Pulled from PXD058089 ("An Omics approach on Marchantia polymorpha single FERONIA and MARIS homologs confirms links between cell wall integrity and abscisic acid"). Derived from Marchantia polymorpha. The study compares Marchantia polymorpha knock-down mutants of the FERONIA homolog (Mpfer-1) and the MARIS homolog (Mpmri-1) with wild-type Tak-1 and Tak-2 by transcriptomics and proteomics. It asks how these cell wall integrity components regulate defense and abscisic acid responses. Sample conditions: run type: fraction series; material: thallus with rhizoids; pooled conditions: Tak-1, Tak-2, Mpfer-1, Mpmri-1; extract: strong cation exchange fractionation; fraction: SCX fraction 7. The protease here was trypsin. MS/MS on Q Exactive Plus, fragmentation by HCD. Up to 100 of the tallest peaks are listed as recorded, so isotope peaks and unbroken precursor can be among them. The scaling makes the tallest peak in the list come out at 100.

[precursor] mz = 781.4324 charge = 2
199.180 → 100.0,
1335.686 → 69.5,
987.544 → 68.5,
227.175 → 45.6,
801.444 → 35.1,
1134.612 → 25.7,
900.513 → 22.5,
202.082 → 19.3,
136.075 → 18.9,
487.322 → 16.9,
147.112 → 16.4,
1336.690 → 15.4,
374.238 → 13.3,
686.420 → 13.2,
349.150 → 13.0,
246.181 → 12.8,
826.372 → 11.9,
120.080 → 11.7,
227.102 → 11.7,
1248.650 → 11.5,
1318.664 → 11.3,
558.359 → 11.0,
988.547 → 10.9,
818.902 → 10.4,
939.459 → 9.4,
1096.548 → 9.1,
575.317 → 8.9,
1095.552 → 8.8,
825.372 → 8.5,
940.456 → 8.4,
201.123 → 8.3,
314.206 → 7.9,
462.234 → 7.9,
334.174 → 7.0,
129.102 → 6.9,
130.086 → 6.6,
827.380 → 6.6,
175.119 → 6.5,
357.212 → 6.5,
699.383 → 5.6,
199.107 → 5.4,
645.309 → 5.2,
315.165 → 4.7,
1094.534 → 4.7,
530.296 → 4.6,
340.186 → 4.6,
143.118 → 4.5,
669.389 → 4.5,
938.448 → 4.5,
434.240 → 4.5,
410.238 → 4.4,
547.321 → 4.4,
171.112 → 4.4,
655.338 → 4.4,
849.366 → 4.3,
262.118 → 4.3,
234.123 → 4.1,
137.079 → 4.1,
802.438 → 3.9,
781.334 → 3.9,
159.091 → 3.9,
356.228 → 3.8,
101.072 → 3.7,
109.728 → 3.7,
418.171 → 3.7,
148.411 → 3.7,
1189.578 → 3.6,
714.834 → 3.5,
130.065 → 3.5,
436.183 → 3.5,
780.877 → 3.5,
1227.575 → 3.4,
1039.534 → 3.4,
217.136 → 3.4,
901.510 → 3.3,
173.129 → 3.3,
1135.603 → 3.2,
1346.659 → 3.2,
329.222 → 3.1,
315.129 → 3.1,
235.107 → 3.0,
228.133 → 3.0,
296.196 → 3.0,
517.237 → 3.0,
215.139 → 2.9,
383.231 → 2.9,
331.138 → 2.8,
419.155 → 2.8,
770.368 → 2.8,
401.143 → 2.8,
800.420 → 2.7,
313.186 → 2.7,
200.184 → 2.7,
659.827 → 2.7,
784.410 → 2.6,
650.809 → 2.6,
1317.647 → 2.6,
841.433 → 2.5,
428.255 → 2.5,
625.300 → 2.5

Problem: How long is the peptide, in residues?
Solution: 14 residues.

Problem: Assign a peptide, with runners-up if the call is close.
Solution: IISNFSVDQALQVK
Confidence: 99%

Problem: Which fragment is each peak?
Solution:
- 101.072: imm. Q
- 120.080: imm. F
- 129.102: y1-H2O
- 130.086: y1-NH3
- 147.112: y1
- 173.129: int(IS-CO)
- 199.180: a2
- 200.184: a2 M+1
- 201.123: int(IS)
- 202.082: int(SN)
- 227.175: b2
- 228.133: int(QV)
- 234.123: int(NF-CO)
- 235.107: int(FS)
- 246.181: y2
- 262.118: int(NF)
- 296.196: b3-H2O
- 313.186: int(QAL)
- 314.206: b3
- 315.129: int(DQA)
- 315.165: int(ISN)
- 331.138: int(SNF-H2O)
- 334.174: int(FSV)
- 349.150: int(SNF)
- 356.228: y3-H2O
- 357.212: y3-NH3
- 374.238: y3
- 410.238: b4-H2O
- 436.183: int(SNFS)
- 462.234: int(ISNF)
- 487.322: y4
- 547.321: a5
- 558.359: y5
- 575.317: b5
- 659.827: y12-NH3++
- 669.389: y6-NH3
- 686.420: y6
- 784.410: y7-NH3
- 801.444: y7
- 900.513: y8
- 901.510: y8 M+1
- 987.544: y9
- 988.547: y9 M+1
- 1134.612: y10
- 1248.650: y11
- 1318.664: y12-NH3
- 1335.686: y12
- 1336.690: y12 M+1

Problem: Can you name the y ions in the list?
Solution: y1, y2, y3, y4, y5, y6, y7, y8, y9, y10, y11 and y12.

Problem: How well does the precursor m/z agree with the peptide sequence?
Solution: Theory gives m/z 781.4329; the error is then -0.6 ppm.

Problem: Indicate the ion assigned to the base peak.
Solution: It is a2 at m/z 199.180: the first 2 residues (II), charge 1+, minus CO.

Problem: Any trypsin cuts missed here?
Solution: None present.